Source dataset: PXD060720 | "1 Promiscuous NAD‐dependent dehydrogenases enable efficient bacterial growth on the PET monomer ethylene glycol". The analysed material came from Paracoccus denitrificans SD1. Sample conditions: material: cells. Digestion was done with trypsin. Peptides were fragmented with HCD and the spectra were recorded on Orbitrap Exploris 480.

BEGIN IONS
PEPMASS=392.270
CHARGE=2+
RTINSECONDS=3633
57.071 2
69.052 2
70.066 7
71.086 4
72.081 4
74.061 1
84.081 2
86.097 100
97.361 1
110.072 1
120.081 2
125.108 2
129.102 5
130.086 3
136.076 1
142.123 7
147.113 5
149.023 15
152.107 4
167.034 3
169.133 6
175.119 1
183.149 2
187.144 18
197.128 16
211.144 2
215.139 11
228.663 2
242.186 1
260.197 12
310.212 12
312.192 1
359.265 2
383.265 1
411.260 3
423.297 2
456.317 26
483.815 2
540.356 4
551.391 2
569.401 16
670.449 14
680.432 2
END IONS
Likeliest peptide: LTLPVIK
ID confidence: 0.98
Mods: none | Bonds covered: 6 of 6 | Organism: Paracoccus denitrificans | Residues whose order the peaks leave open: none
Annotated peaks:
* 86.10 = imm. L/I
* 456.32 = y4
* 187.14 = a2
* 197.13 = b2-H2O
* 569.40 = y5
* 670.45 = y6
* 310.21 = b3-H2O
* 260.20 = y2
* 215.14 = b2
* 70.07 = imm. P
* 129.10 = y1-H2O
* 147.11 = y1
* 72.08 = imm. V
* 411.26 = internal-TLPV
* 130.09 = y1-NH3
* 211.14 = internal-LP
* 84.08 = imm. K-NH3
* 228.66 = y4++
* 359.27 = y3
* 183.15 = internal-LP-CO
* 423.30 = internal-LPVI
* 242.19 = y2-H2O
* 312.19 = internal-TLP
* 383.27 = precursor-H2O++
* 74.06 = imm. T